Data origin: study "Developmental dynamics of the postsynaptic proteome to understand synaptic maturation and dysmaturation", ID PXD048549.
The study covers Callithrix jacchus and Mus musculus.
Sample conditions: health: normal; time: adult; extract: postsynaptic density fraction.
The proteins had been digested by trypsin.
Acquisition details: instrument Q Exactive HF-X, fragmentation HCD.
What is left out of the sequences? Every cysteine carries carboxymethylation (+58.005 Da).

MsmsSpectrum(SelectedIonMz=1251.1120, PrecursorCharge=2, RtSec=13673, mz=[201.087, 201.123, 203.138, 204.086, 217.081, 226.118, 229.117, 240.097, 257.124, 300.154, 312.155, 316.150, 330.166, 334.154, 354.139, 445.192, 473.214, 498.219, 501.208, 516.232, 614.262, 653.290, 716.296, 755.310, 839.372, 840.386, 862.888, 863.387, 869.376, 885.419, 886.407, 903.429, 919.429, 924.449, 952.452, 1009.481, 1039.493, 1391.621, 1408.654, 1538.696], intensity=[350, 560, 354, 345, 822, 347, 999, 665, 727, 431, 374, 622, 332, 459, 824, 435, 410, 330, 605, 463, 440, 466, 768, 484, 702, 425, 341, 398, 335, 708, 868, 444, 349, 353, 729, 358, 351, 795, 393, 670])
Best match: QQNFNTGIKDFDFWLSEVEAL
Match confidence: 60%
Assigned peaks: 201.087 [EA internal], 201.123 [LS internal], 203.138 [y2], 217.081 [SE internal], 229.117 [EV internal], 240.097 [b2-NH3], 257.124 [b2], 300.154 [VEA internal], 312.155 [LSE-H2O internal], 316.150 [SEV internal], 330.166 [LSE internal], 334.154 [FW internal], 354.139 [b3-NH3], 445.192 [SEVE internal], 501.208 [b4-NH3], 614.262 [b5-H2O], 716.296 [b6-NH3], 862.888 [b14-NH3²⁺], 863.387 [b14-NH3²⁺ isotope], 885.419 [b8-H2O], 886.407 [b8-NH3], 903.429 [b8], 919.429 [b15-NH3²⁺], 1391.621 [b12-NH3], 1408.654 [b12], 1538.696 [b13-NH3]